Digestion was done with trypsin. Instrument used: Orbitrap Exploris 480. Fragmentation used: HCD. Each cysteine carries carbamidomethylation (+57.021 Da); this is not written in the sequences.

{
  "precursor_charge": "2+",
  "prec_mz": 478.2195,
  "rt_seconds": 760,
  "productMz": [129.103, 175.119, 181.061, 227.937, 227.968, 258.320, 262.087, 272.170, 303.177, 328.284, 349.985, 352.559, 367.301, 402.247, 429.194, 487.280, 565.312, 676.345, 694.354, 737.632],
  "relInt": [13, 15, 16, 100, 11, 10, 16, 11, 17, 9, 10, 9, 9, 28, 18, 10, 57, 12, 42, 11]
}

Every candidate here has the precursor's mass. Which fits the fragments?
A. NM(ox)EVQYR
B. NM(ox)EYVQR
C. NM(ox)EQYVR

The answer is B.

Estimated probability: 99%
Explained peaks: [(175.119, "y1"), (262.087, "b2"), (303.177, "y2"), (402.247, "y3"), (565.312, "y4"), (676.345, "y5-H2O"), (694.354, "y5")]